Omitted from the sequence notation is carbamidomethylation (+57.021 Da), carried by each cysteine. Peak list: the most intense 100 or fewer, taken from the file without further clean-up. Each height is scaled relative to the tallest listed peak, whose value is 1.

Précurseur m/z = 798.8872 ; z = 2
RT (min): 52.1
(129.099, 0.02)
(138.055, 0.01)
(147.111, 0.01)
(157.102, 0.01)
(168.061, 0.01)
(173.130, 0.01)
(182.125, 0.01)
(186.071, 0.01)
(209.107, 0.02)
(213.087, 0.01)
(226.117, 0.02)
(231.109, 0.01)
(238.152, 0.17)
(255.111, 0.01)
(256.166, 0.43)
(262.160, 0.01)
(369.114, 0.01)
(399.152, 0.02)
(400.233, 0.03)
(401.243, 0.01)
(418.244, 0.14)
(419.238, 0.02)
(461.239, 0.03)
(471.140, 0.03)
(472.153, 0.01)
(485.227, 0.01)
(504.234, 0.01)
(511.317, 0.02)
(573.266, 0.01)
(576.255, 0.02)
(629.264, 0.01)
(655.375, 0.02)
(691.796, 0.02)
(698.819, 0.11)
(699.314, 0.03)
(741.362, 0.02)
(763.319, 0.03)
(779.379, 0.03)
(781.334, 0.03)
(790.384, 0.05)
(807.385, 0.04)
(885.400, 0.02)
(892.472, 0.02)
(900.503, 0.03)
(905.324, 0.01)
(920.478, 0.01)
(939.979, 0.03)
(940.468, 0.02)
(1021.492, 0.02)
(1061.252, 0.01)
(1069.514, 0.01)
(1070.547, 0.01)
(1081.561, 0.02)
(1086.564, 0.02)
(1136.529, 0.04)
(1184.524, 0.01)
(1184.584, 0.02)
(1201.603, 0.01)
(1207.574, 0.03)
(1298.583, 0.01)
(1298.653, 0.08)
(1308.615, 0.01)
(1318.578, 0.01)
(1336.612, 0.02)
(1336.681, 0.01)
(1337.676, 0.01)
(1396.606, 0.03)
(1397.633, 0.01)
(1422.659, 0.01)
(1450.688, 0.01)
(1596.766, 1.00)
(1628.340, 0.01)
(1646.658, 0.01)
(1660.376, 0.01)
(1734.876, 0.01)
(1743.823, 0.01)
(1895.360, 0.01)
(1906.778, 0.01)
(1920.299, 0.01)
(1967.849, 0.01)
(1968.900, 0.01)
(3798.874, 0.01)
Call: DRIGFSMITDAENK (90%)
Modifications: none
Molecular formula: C67H109N19O24S
Calculated mass: 1595.7614 Da
Precursor error: -0.9 ppm
Bonds covered: 8 of 13
Measured neutral mass: 1595.760 Da
Residues the ladder does not order: R2-M7
Peak annotations: prec 1596.766, y7 790.384, b7 807.385, b10 1136.529, b11 1207.574, a7 779.379, y4 461.239, b12 1336.612, y13 2+ 741.362, a8 892.472, y5 576.255, b9 1021.492, b2-NH3 255.111, b8 920.478, b12-H2O 1318.578, y1 147.111, y12-NH3 1308.615

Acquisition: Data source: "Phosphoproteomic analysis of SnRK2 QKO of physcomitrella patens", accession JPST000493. Recorded for this sample: organism: Physcomitrella patens. Enzymatic digestion was performed using trypsin. Acquired on TripleTOF 5600.